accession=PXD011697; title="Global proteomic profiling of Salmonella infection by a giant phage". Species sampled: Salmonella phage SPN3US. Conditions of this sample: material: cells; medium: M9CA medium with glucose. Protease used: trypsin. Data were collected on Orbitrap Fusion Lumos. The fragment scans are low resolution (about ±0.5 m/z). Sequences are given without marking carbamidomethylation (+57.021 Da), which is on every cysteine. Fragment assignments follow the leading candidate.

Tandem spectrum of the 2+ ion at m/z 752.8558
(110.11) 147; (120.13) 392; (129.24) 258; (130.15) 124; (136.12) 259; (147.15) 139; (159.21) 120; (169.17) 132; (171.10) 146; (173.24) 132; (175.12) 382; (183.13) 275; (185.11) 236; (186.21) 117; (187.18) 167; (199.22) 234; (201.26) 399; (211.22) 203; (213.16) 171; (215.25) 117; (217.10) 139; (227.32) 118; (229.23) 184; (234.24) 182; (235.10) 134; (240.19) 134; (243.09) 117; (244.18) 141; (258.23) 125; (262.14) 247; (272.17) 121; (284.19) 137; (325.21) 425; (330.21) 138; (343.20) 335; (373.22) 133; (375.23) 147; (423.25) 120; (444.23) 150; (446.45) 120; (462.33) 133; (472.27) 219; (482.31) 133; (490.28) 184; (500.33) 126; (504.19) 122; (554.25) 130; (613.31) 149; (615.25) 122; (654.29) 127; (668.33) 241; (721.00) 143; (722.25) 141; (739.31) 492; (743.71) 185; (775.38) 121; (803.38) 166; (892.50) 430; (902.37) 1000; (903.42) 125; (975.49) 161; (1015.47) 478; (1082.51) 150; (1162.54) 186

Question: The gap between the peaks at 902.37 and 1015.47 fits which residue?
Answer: Gap: 113.10 | Match: leucine or isoleucine (L/I) | Residue mass: 113.08

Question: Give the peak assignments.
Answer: 175.12 y1 +R; 554.25 y4 +SYE; 668.33 y5 +N; 739.31 y6 +A; 902.37 y7 +Y; 1015.47 y8 +L; 1162.54 y9 +F; 229.23 b2 +EV; 343.20 b3 +N; 490.28 b4 +F; 325.21 b3-H2O; 472.27 b4-H2O; 201.26 a2; 462.33 a4; 743.71 parent-H2O++; 120.13 imm. F; 136.12 imm. Y; 903.42 y7 iso1

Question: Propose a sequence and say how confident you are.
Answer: EVNFLYANSYER
ID confidence: 99%

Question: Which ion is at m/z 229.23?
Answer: The peak at m/z 229.23 is assigned to b2, which represents the first 2 residues (EV), charge 1+.

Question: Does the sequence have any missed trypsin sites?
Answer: None present.

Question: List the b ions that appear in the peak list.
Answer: b2, b3 and b4.

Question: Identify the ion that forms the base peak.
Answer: m/z 902.37 represents y7, namely the last 7 residues (YANSYER), charge 1+.